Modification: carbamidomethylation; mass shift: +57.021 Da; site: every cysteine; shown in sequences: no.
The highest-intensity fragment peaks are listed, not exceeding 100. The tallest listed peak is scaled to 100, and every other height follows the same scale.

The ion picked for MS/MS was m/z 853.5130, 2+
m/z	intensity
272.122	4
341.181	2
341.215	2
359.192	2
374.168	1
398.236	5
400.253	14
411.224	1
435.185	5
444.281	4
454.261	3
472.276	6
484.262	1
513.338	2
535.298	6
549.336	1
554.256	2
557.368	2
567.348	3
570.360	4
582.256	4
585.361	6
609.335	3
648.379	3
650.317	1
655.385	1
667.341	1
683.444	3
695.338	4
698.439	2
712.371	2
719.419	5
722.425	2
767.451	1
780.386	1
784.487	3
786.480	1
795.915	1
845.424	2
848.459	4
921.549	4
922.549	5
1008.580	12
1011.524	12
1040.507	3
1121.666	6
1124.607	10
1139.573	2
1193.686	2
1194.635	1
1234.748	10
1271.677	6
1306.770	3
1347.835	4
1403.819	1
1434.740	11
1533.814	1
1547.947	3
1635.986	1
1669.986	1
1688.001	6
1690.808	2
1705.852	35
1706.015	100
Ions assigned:
- 1706.015: prec
- 400.253: y4
- 1008.580: y10
- 1234.748: y12
- 472.276: b5
- 1121.666: y11
- 585.361: b6
- 570.360: y6
- 444.281: a5
- 921.549: y9
- 1347.835: y13
- 567.348: b6-18
- 454.261: b5-18
- 784.487: y8
- 1306.770: b13
- 683.444: y7
- 1547.947: y15
- 359.192: b4
- 341.181: b4-18
- 513.338: y5
- 1193.686: b12
- 698.439: b7
- 557.368: a6
- 1403.819: b14
Top candidate: ASSLILLSHTLGLPVGK (confidence 0.99)
Modified residues: none; Elemental formula: C78H136N20O22; Precursor mass error: -1.4 ppm; From protein: HAUS augmin-like complex subunit 5 (Haus5, Q9D786); Protein positions: 490-506; Observed mass: 1705.011 Da

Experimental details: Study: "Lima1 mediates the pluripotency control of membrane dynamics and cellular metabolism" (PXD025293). The sample was taken from Mus musculus. The sample: treatment: proximity-dependent biotinylation of Lima1 interactors; extract: anti-biotin antibody enrichment of biotinylated peptides. Protein digestion was performed with trypsin. Instrument = timsTOF Pro. The peak lists were processed by MaxQuant, which moves fragments of known charge to their 1+ m/z.